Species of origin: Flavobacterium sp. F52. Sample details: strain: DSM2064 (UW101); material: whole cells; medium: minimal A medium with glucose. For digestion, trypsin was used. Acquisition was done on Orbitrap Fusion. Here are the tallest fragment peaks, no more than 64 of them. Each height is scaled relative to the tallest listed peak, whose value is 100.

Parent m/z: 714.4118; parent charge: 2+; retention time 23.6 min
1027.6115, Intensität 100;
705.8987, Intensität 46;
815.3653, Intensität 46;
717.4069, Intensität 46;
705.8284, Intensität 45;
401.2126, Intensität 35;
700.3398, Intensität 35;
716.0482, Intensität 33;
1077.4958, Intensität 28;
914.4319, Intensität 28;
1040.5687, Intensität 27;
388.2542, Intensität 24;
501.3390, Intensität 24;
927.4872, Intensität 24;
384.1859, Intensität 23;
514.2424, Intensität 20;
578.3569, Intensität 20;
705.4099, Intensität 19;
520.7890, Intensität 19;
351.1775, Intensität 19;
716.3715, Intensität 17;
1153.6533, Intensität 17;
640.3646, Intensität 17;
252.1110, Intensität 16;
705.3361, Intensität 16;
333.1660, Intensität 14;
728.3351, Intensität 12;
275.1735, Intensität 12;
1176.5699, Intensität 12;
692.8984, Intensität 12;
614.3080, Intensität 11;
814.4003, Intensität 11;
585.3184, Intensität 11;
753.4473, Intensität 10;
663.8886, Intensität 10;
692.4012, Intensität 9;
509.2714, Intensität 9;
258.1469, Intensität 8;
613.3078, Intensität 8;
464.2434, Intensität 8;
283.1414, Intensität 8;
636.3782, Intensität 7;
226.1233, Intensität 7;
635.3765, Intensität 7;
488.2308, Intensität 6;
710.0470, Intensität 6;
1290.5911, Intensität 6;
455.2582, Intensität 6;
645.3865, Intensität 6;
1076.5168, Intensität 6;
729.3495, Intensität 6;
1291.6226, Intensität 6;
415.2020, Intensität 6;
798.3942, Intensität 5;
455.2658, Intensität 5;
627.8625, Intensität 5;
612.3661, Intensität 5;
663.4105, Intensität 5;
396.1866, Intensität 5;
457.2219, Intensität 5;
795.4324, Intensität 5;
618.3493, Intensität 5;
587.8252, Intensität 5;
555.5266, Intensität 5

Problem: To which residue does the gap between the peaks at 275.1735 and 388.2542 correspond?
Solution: The gap comes to 113.0807. The residue that fits is leucine or isoleucine (L/I), residue mass 113.0841.

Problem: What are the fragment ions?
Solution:
m/z 258.15: y2-NH3
m/z 275.17: y2
m/z 384.19: b4-NH3
m/z 388.25: y3
m/z 401.21: b4
m/z 464.24: b9 2+
m/z 501.34: y4
m/z 520.79: b10 2+
m/z 578.36: y10 2+
m/z 635.38: y11 2+
m/z 640.36: internal-PTNTIL
m/z 663.89: y12 2+
m/z 705.41: p-H2O 2+
m/z 705.90: p-NH3 2+
m/z 814.40: b8
m/z 927.49: b9
m/z 1027.61: y9
m/z 1040.57: b10
m/z 1153.65: b11

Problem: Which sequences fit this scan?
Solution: TGNKPTNTILIQK
Probability correct: 99%
Could also be: none found

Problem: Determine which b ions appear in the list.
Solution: b4, b8, b9, b10 and b11.